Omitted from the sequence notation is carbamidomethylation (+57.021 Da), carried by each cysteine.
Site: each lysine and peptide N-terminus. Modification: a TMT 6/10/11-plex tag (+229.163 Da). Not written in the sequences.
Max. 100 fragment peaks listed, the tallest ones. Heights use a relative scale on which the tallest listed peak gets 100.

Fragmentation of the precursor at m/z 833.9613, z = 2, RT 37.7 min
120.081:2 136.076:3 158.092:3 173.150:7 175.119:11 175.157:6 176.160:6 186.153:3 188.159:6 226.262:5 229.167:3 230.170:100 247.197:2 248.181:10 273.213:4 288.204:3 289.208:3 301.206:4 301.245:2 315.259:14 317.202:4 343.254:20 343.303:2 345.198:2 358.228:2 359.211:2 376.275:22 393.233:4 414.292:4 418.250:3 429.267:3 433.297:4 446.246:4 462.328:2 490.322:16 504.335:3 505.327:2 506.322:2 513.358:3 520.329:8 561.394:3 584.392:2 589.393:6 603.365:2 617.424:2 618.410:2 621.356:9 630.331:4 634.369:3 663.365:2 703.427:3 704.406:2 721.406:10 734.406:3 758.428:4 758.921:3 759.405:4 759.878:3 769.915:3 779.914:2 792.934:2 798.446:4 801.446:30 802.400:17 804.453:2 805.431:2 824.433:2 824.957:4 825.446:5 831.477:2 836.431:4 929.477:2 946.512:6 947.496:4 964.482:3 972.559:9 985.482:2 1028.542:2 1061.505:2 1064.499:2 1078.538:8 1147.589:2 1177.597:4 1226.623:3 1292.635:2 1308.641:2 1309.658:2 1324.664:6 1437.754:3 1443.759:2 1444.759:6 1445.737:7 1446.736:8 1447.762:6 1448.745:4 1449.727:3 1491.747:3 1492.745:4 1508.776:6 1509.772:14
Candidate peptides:
  IFVNQDSNSGK (almost certain, 99%)
Mods: only the fixed ones | Formula: C67[13C]8H121N17[15N]2O23 | Cleavages seen: 10 of 10 | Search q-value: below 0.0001 | From protein: Meckelin (TMEM67, Q5HYA8) | Location: 425-435 | Taxon: Homo sapiens | Neutral mass: 1665.908 Da
Peak annotations: y(1) at 376.28, y(2) at 433.30, y(3) at 520.33, y(4) at 634.37, y(5) at 721.41, y(6) at 836.43, y(7) at 964.48, y(8) at 1078.54, y(9) at 1177.60, y(10) at 1324.66, b(1) at 343.25, b(2) at 490.32, b(3) at 589.39, b(4) at 703.43, b(5) at 831.48, b(6) at 946.51, b(8) at 1147.59, y(8)-NH3 at 1061.51, b(6)-NH3 at 929.48, a(1) at 315.26, a(2) at 462.33, a(3) at 561.39, precursor-H2O(2+) at 824.96, precursor-NH3(2+) at 825.45, immonium F at 120.08, intact tag at 230.17

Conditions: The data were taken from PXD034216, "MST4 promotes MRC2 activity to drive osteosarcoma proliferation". The biological source of the sample is Homo sapiens. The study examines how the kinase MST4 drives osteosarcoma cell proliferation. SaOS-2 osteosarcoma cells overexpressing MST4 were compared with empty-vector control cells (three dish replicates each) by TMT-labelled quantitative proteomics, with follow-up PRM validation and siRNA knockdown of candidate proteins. Sample conditions: strain: SaOS-2; material: osteosarcoma cells; tmt mix: MST4 overexpression and empty vector control, three replicates each. The protein sample was treated with trypsin for digestion. Instrument and fragmentation method: Orbitrap Fusion, HCD.